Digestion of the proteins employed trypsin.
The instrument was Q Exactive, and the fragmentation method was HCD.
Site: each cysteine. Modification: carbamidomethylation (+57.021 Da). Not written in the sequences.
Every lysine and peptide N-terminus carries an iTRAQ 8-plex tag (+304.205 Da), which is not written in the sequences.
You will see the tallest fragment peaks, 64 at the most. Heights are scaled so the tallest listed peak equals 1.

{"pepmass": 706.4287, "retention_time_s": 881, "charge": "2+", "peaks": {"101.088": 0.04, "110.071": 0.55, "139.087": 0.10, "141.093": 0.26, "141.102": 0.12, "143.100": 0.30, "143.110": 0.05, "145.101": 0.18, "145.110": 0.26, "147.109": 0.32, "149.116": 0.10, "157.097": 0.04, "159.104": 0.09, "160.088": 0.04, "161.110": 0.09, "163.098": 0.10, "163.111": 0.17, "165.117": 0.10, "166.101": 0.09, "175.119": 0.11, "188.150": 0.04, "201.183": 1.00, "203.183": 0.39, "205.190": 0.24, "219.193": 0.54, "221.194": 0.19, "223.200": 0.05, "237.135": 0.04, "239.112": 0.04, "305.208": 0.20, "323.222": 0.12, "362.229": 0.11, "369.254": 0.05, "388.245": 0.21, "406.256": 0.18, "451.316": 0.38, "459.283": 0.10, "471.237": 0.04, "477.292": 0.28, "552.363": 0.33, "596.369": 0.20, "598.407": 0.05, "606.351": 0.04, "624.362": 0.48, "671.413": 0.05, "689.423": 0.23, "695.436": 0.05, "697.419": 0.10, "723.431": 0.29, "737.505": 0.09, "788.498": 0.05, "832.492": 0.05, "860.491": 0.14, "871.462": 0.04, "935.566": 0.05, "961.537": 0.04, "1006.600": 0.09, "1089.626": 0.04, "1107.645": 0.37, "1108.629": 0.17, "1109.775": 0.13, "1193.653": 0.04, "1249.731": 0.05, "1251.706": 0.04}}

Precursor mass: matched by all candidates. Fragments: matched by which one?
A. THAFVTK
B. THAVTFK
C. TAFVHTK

C, i.e. TAFVHTK. Ion types: b and y; matched: 6 for A, 4 for B and 12 for C.

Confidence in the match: 99%
Peak labels:
m/z 110.07: H immonium
m/z 624.36: b3
m/z 451.32: y1
m/z 552.36: y2
m/z 723.43: b4
m/z 477.29: b2
m/z 689.42: y3
m/z 596.37: a3
m/z 406.26: b1
m/z 860.49: b5
m/z 459.28: b2-H2O
m/z 697.42: precursor-H2O^2
m/z 1006.60: y6
m/z 671.41: y3-H2O
m/z 832.49: a5
m/z 695.44: a4
m/z 935.57: y5
m/z 788.50: y4
m/z 961.54: b6
m/z 606.35: b3-H2O